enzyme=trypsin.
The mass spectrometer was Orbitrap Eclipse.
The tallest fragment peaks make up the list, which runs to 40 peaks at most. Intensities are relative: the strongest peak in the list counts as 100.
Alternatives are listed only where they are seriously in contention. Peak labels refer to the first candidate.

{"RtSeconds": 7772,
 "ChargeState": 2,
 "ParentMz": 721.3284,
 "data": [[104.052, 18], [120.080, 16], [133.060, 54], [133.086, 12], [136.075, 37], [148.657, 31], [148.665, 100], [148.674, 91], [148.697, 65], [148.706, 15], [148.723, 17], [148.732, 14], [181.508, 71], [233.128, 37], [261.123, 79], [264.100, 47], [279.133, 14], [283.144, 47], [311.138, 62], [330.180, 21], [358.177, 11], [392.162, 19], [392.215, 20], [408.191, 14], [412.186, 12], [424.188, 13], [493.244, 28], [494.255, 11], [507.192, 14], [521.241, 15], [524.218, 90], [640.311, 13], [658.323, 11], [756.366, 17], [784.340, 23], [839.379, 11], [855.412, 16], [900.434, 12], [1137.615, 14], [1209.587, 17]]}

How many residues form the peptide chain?
Residue count: 11.

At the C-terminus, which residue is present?
N = asparagine.

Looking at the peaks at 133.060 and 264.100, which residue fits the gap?
Peak-to-peak difference 131.040; matches methionine (M), residue mass 131.040.

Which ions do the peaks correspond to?
133.060: y(1)
264.100: y(2)
524.218: y(4)
784.340: y(6)
311.138: b(2)
658.323: b(5)
507.192: y(4)-17
493.244: b(4)-18
640.311: b(5)-18
900.434: b(7)-18
283.144: a(2)
358.177: PYP internal
392.162: PYM internal
408.191: FPY internal
424.188: YPY internal
521.241: PYPY internal
104.052: imm(M)
120.080: imm(F)
136.075: imm(Y)

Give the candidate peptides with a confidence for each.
{"YFVTFPYPYMN": "99%"}

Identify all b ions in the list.
b2 and b5.

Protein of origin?
Leucine--tRNA ligase, cytoplasmic (LARS1, Q9P2J5), residues 46 to 56.

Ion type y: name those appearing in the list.
y1, y2, y4 and y6.

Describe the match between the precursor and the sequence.
theoretical_mz=721.3285; error=-0.1 ppm.